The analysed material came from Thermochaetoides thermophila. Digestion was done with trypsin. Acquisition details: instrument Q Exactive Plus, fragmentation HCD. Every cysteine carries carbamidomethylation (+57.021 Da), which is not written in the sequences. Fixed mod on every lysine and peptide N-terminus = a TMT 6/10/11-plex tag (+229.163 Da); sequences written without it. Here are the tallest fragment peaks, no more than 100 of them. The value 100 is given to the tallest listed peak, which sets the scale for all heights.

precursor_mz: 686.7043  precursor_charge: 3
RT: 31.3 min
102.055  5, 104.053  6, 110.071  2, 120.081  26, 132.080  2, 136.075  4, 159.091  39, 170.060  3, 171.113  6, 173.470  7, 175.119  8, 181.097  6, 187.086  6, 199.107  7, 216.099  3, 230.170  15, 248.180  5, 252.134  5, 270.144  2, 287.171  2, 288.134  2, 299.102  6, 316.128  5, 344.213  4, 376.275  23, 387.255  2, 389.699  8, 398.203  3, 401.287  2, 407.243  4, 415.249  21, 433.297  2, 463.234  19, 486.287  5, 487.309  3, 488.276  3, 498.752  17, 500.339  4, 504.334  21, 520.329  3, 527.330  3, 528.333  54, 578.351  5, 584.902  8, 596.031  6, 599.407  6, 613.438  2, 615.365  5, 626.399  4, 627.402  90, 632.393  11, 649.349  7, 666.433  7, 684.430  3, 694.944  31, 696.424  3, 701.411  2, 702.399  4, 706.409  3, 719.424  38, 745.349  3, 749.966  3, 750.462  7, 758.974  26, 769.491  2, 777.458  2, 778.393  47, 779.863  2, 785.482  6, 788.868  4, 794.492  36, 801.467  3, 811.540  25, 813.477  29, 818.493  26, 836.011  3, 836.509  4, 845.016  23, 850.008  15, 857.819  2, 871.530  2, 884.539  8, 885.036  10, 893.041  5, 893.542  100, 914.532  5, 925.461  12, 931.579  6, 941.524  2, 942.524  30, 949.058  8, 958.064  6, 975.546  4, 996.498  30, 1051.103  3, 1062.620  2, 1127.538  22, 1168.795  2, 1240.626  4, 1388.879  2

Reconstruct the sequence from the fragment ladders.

At charge 3+, a precursor m/z of 686.7043 gives a neutral mass of 2057.091 Da.

y series, read from the C-terminus, starting from water plus a proton (19.018):
y1 376.275: +357.257 = K(+229.16)
y2 504.334: +128.059 = Q
y3 632.393: +128.059 = Q
y4 719.424: +87.031 = S
y5 818.493: +99.069 = V
y6 931.579: +113.086 = L/I
y7 1062.620: +131.041 = M
Between the last y ion and the whole peptide (MH+): 995.48 = residues not identified by this step

For the b series, read from the N-terminus and start from a proton (1.007):
b(n) 415.249: +414.242 = tentatively A + N, or G + Q, after taking off the terminal +229.16, order unknown
b(n) 486.287: +71.038 = A
b(n) 649.349: +163.062 = Y
b(n) 778.393: +129.044 = E
b(n) 925.461: +147.068 = F
b(n) 996.498: +71.037 = A
b(n) 1127.538: +131.040 = M
b(n) 1240.626: +113.088 = L/I

Together the steps give [gap 414.242]AYEFAMLVSQQK, with each open stretch written as its mass. I and L are not distinguished.

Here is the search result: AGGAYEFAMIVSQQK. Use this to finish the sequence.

414.242 Da is (+229.16)-AGG, whose residues add up to 414.243.
Calculated mass 2057.102 Da; observed 2057.091 Da.

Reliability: 0.99
Peak annotations:
* 376.275 = y1
* 504.334 = y2
* 632.393 = y3
* 719.424 = y4
* 818.493 = y5
* 931.579 = y6
* 1062.620 = y7
* 415.249 = b3
* 486.287 = b4
* 649.349 = b5
* 778.393 = b6
* 925.461 = b7
* 996.498 = b8
* 1127.538 = b9
* 1240.626 = b10
* 487.309 = y2-NH3
* 615.365 = y3-NH3
* 701.411 = y4-H2O
* 702.399 = y4-NH3
* 801.467 = y5-NH3
* 387.255 = a3
* 463.234 = internal FAMI
* 102.055 = imm E
* 104.053 = imm M
* 120.081 = imm F
* 136.075 = imm Y
* 230.170 = tag ion